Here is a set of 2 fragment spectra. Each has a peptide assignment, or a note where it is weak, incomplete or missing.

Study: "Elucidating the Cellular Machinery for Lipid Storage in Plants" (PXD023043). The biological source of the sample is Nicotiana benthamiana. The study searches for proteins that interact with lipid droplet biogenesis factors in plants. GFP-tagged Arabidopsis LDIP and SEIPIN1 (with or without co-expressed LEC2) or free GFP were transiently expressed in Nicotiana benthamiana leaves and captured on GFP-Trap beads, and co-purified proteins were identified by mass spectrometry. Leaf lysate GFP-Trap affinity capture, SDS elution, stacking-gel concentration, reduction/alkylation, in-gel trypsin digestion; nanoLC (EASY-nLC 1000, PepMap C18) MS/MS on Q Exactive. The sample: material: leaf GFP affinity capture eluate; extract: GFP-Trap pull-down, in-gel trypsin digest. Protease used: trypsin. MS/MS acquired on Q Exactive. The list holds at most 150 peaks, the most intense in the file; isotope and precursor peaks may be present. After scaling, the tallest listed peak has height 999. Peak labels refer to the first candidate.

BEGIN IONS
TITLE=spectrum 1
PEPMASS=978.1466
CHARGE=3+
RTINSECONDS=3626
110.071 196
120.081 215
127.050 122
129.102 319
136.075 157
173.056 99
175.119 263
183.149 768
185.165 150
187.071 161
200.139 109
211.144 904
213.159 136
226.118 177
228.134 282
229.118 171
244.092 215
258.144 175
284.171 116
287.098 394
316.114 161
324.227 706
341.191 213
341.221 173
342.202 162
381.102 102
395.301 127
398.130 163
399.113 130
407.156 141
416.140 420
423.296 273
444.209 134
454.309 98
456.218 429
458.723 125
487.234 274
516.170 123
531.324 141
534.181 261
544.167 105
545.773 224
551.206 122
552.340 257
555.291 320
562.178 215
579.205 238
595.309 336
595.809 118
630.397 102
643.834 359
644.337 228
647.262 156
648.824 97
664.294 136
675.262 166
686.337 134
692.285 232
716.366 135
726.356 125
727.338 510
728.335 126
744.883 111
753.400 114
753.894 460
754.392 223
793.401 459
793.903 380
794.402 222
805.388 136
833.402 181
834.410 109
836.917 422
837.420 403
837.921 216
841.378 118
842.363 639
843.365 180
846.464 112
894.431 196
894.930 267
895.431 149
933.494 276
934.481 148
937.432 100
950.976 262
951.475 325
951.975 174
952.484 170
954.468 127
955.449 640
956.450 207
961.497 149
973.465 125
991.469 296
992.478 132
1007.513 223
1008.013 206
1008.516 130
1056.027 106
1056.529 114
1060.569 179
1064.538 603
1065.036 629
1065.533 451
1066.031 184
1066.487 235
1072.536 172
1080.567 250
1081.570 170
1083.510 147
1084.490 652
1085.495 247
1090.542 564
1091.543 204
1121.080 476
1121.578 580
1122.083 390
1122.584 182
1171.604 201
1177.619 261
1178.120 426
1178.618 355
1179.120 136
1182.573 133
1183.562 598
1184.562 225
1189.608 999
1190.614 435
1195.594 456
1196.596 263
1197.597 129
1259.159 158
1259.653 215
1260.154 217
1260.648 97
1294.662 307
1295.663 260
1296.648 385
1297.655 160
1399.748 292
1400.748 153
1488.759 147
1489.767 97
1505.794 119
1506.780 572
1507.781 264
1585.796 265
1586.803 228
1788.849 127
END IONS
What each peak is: 175.119 -> y1, 531.324 -> y5, 630.397 -> y6, 846.464 -> y8, 933.494 -> y9, 1080.567 -> y10, 1195.594 -> y11, 1294.662 -> y12, 716.366 -> y13++, 744.883 -> y14++, 1585.796 -> y15, 793.401 -> y15++, 836.917 -> y16++, 894.431 -> y17++, 950.976 -> y18++, 1007.513 -> y19++, 1064.538 -> y20++, 1121.080 -> y21++, 1177.619 -> y22++, 1259.159 -> y23++, 173.056 -> b2, 287.098 -> b3, 416.140 -> b4, 579.205 -> b5, 692.285 -> b6, 1056.027 -> y20-NH3++, 398.130 -> b4-H2O, 399.113 -> b4-NH3, 562.178 -> b5-NH3, 675.262 -> b6-NH3, 991.469 -> b18-H2O++, 551.206 -> a5, 664.294 -> a6, 341.221 -> LIN internal, 342.202 -> LID internal, 407.156 -> NEY internal, 110.071 -> Imm-H, 120.081 -> Imm-F, 136.075 -> Imm-Y, 793.903 -> y15++ 13C, 794.402 -> y15++ 13C2, 837.420 -> y16++ 13C, 837.921 -> y16++ 13C2, 894.930 -> y17++ 13C, 895.431 -> y17++ 13C2, 951.475 -> y18++ 13C, 951.975 -> y18++ 13C2, 952.484 -> y18++ 13C3, 1008.013 -> y19++ 13C, 1008.516 -> y19++ 13C2, 1056.529 -> y20-NH3++ 13C, 1065.036 -> y20++ 13C, 1065.533 -> y20++ 13C2, 1066.031 -> y20++ 13C3, 1081.570 -> y10 13C, 1121.578 -> y21++ 13C, 1122.083 -> y21++ 13C2, 1122.584 -> y21++ 13C3, 1178.120 -> y22++ 13C, 1178.618 -> y22++ 13C2, 1179.120 -> y22++ 13C3, 1196.596 -> y11 13C, 1197.597 -> y11 13C2, 1259.653 -> y23++ 13C, 1260.154 -> y23++ 13C2, 1260.648 -> y23++ 13C3, 1295.663 -> y12 13C, 1586.803 -> y15 13C
Candidate: N(deam)GNEYLINLIDSPGHVDFSSEVTAALR (likely, 65%); else NGN(deam)EYLINLIDSPGHVDFSSEVTAALR (unlikely, 30%)
The fragments leave the site open.

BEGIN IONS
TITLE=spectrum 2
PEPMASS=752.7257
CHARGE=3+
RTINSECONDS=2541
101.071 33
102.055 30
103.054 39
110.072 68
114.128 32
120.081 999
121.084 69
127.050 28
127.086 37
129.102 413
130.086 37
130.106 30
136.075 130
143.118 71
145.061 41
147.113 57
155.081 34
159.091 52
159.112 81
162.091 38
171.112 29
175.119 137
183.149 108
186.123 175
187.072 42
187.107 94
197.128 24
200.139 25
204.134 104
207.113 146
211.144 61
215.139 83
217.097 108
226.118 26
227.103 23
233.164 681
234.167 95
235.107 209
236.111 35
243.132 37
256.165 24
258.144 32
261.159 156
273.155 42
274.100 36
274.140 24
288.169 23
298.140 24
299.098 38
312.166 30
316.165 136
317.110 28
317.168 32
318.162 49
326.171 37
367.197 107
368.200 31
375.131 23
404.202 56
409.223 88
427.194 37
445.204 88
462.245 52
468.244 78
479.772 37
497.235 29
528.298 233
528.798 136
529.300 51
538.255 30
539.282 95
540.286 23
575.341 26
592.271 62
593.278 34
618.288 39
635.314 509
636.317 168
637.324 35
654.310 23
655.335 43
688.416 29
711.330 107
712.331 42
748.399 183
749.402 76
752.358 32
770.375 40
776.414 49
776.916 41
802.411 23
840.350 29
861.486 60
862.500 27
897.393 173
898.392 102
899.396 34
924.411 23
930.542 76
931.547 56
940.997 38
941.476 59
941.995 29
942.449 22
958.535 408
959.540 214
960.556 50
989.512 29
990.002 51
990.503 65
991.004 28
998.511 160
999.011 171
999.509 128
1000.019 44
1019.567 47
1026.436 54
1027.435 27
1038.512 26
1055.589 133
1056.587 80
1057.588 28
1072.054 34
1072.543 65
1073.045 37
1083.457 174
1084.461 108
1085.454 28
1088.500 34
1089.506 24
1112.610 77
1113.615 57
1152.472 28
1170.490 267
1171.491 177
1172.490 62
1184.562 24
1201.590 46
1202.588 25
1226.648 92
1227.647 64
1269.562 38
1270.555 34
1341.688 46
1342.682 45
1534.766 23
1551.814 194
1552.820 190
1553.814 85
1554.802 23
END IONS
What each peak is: 175.119 -> y1, 409.223 -> y3, 635.314 -> y5, 318.162 -> y5++, 748.399 -> y6, 861.486 -> y7, 958.535 -> y8, 479.772 -> y8++, 1055.589 -> y9, 528.298 -> y9++, 1112.610 -> y10, 1226.648 -> y11, 1341.688 -> y12, 1551.814 -> y14, 776.414 -> y14++, 940.997 -> y18++, 998.511 -> y19++, 1072.054 -> y20++, 261.159 -> b2, 802.411 -> b8, 1201.590 -> b12, 618.288 -> y5-NH3, 989.512 -> y19-H2O++, 990.002 -> y19-NH3++, 1184.562 -> b12-NH3, 233.164 -> a2, 127.050 -> GS-H2O internal, 127.086 -> GP-CO internal, 145.061 -> GS internal, 155.081 -> GP internal, 183.149 -> PI-CO internal, 186.123 -> GK internal, 207.113 -> AY-CO internal, 211.144 -> PI internal, 227.103 -> PE internal, 235.107 -> AY internal, 273.155 -> SGK internal, 298.140 -> PEA internal, 317.110 -> N(deam)GSG internal, 326.171 -> PID internal, 497.235 -> PIDNG internal, 102.055 -> Imm-E, 120.081 -> Imm-F, 136.075 -> Imm-Y, 121.084 -> Imm-F 13C, 234.167 -> a2 13C, 236.111 -> AY internal 13C, 528.798 -> y9++ 13C, 529.300 -> y9++ 13C2, 636.317 -> y5 13C, 637.324 -> y5 13C2, 749.402 -> y6 13C, 776.916 -> y14++ 13C, 959.540 -> y8 13C, 990.503 -> y19-NH3++ 13C, 991.004 -> y19-NH3++ 13C2, 999.011 -> y19++ 13C, 999.509 -> y19++ 13C2, 1000.019 -> y19++ 13C3, 1056.587 -> y9 13C, 1057.588 -> y9 13C2, 1113.615 -> y10 13C, 1202.588 -> b12 13C, 1227.647 -> y11 13C, 1342.682 -> y12 13C, 1552.820 -> y14 13C, 1553.814 -> y14 13C2
Candidate: IFN(deam)GSGKPIDNGPPILPEAYR (confident, 98%)
Molecular formula: C103H158N26O31; Intensity explained: 61%; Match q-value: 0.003; Stretches of unproven order: G4-K7, P17-E18, A19-Y20